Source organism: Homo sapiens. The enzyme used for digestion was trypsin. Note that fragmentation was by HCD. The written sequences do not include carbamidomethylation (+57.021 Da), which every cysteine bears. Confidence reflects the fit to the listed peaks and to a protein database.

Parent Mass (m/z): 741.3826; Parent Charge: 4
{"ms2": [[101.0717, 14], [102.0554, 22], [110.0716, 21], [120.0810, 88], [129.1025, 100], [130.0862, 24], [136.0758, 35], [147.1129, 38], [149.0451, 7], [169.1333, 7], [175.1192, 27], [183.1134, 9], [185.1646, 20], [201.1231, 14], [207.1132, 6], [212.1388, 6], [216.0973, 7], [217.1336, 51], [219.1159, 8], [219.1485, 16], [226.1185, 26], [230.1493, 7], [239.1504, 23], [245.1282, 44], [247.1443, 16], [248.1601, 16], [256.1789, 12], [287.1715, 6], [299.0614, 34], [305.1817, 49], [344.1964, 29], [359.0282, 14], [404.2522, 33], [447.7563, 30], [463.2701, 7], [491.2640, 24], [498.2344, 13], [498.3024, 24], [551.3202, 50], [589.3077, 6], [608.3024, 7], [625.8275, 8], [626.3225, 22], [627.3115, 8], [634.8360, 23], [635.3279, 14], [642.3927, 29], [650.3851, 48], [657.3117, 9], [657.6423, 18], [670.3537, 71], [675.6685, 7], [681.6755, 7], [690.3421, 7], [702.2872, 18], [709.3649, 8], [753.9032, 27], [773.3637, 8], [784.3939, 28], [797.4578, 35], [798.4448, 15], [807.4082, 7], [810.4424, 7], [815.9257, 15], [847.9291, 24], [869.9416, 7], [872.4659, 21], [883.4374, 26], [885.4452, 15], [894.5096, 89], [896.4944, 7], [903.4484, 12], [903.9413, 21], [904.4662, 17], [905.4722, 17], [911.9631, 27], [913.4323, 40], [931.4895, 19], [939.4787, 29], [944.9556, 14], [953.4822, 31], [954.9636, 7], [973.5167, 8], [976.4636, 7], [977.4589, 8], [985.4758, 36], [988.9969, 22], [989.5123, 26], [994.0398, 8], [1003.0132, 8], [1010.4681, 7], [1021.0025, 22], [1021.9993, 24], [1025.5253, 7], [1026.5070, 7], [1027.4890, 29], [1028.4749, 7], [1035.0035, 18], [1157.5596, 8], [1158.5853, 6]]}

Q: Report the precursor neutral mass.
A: By the relation M = (m/z − 1.00728) × 4, M is 2961.501 Da.

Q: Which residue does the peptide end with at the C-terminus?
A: Lysine [K].

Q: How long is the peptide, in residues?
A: 26 amino acid residues.

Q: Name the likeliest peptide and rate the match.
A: VRIEGDNENKLPREDGM[+15.9949]VPFVFVGTK
Probability: 99%

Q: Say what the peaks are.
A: 147.1129 y1, 248.1601 y2, 305.1817 y3, 404.2522 y4, 551.3202 y5, 650.3851 y6, 797.4578 y7, 894.5096 y8, 447.7563 y8^2, 847.9291 y15^2, 904.4662 y16^2, 1025.5253 y18^2, 256.1789 b2, 498.3024 b4, 670.3537 b6, 784.3939 b7, 913.4323 b8, 1027.4890 b9, 634.8360 b11^2, 883.4374 b15^2, 589.3077 b15^3, 911.9631 b16^2, 608.3024 b16^3, 985.4758 b17^2, 657.3117 b17^3, 1035.0035 b18^2, 690.3421 b18^3, 939.4787 b25^3, 129.1025 y1-H2O, 130.0862 y1-NH3, 230.1493 y2-H2O, 287.1715 y3-H2O, 239.1504 b2-NH3, 120.0810 b2-NH3^2, 1010.4681 b9-NH3, 625.8275 b11-H2O^2, 626.3225 b11-NH3^2, 903.4484 b16-NH3^2, 976.4636 b17-H2O^2, 1026.5070 b18-NH3^2, 885.4452 a8, 217.1336 int(PF-CO), 219.1485 int(FV-CO), 245.1282 int(PF), 247.1443 int(FV), 344.1964 int(VPF), 491.2640 int(PFVF), 498.2344 int(PRED), 702.2872 int(PREDGM[+15.9949]), 102.0554 immonium E, 657.6423 b17^3 iso1

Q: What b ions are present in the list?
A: b2, b4, b6, b7, b8, b9, b11, b15, b16, b17, b18 and b25.

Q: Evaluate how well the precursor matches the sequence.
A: m/z calculated: 741.3827. Resulting error: -0.2 ppm.

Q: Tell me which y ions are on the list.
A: y1, y2, y3, y4, y5, y6, y7, y8, y15, y16 and y18.